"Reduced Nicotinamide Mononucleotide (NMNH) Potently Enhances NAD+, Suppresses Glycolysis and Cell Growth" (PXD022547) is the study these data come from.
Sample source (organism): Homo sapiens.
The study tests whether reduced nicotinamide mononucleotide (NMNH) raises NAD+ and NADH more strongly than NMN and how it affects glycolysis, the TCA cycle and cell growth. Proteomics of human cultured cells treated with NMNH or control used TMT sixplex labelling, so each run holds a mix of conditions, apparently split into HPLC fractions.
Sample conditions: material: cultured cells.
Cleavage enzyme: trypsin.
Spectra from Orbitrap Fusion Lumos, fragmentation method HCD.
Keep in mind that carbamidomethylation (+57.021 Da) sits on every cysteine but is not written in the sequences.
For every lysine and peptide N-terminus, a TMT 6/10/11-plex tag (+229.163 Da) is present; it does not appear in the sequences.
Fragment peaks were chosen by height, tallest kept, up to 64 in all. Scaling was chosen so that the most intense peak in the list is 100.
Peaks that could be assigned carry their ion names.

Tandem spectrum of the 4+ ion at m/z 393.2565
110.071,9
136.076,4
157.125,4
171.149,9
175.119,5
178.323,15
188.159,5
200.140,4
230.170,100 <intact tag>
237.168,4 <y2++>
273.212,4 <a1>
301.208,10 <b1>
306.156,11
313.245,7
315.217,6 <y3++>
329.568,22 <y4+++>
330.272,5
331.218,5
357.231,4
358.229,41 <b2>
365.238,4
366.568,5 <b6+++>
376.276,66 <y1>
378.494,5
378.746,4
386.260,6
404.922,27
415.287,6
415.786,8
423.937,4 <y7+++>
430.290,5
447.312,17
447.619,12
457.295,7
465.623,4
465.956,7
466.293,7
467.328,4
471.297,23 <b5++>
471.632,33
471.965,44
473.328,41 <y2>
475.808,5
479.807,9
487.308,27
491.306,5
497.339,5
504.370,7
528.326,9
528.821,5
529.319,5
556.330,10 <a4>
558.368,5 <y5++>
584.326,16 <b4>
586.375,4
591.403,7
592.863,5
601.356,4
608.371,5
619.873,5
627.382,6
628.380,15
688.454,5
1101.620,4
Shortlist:
1) AGPEKRPK (99%)
Modified residues: only the fixed ones | Formula: C62[13C]12H127N16[15N]3O17 | Calculated monoisotopic mass: 1568.9971 Da | Share of listed intensity explained: 46% | Cleavages seen: 7 of 7 | Source protein: Serine/threonine-protein kinase PAK 4 (PAK4, O96013) | Protein positions: 154-161 | Stretches of unproven order: none